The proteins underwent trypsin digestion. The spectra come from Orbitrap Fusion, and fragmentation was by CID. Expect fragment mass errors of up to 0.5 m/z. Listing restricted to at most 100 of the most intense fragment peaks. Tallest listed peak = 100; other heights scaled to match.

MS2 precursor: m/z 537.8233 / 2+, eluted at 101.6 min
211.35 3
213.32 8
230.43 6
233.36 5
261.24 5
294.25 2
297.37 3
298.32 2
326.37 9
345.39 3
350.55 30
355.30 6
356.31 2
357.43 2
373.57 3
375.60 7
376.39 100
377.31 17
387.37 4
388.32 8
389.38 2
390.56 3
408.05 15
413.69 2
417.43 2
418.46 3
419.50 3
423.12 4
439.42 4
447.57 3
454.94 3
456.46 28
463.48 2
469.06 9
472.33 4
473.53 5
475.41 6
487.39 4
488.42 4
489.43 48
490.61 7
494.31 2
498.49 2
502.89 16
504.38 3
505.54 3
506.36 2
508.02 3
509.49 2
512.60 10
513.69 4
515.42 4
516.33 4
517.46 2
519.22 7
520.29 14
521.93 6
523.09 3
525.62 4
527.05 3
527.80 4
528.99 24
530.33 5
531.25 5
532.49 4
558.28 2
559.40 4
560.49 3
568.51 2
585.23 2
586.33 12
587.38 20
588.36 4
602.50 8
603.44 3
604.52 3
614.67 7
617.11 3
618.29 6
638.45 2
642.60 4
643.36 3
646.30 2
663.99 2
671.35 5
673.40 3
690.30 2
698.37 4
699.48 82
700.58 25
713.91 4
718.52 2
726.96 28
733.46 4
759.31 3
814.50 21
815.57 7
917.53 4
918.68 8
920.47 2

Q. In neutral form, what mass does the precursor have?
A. Take the m/z, subtract 1.00728, multiply what remains by 2, and you get 1073.632 Da.

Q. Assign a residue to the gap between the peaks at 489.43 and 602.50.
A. The residue matching the gap of 113.07 is leucine or isoleucine (L/I), residue mass 113.08.

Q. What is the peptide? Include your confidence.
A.
1. YPDPLIK[+229.1629] - secure

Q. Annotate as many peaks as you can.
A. 376.39 y1+; 489.43 y2+; 602.50 y3+; 699.48 y4+; 350.55 y4++; 814.50 y5+; 408.05 y5++; 456.46 y6++; 261.24 b2+; 586.33 b5+; 528.99 p-H2O++; 377.31 y1+ isotope; 490.61 y2+ isotope; 603.44 y3+ isotope; 700.58 y4+ isotope; 815.57 y5+ isotope